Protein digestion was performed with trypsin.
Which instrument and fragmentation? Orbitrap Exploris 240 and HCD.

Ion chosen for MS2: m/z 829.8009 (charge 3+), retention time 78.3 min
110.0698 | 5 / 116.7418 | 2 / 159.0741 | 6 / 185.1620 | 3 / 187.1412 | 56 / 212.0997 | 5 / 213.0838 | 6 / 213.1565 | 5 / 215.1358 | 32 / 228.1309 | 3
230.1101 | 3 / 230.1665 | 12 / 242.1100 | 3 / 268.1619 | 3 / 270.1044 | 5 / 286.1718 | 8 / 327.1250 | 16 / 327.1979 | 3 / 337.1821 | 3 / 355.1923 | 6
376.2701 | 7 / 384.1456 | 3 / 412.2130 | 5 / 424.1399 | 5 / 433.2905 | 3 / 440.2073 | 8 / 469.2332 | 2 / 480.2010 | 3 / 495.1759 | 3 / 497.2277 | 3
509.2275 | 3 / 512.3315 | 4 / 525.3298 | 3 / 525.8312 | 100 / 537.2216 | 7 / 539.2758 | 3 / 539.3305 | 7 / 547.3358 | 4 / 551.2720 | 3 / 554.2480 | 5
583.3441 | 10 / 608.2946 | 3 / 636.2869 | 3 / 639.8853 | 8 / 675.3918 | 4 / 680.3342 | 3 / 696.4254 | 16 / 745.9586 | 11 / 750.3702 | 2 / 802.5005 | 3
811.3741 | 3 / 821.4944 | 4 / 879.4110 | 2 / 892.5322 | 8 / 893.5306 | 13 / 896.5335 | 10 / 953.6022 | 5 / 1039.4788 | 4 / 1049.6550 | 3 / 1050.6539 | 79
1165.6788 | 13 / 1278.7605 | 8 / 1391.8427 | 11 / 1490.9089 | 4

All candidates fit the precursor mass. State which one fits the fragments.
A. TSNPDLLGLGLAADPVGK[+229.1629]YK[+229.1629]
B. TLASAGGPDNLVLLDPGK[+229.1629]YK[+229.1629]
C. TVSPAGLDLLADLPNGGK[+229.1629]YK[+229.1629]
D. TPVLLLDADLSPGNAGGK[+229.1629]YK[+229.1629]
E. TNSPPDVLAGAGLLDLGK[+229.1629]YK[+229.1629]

B, TLASAGGPDNLVLLDPGK[+229.1629]YK[+229.1629].

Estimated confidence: confident
Peak labels: 159.07 [internal-AS]; 185.16 [internal-LV-28]; 187.14 [a(2)]; 212.10 [internal-GGP]; 213.08 [internal-PD]; 213.16 [internal-LV]; 215.14 [b(2)]; 228.13 [internal-NL]; 230.11 [internal-ASA]; 230.17 [whole tag]; 268.16 [b(3)-18]; 270.10 [internal-GPD]; 286.17 [b(3)]; 327.13 [internal-PDN]; 327.20 [internal-NLV]; 355.19 [b(4)-18]; 376.27 [y(1)]; 384.15 [internal-GPDN]; 440.21 [internal-PDNL]; 512.33 [internal-PGK[+229.1629]]; 525.83 [y(5)(2+)]; 539.28 [internal-PDNLV]; 539.33 [y(2)]; 583.34 [y(6)(2+)]; 639.89 [y(7)(2+)]; 675.39 [internal-PGK[+229.1629]Y]; 696.43 [y(8)(2+)]; 745.96 [y(9)(2+)]; 802.50 [y(10)(2+)]; 953.60 [y(4)]; 1050.65 [y(5)]; 1165.68 [y(6)]; 1278.76 [y(7)]; 1391.84 [y(8)]; 1490.91 [y(9)]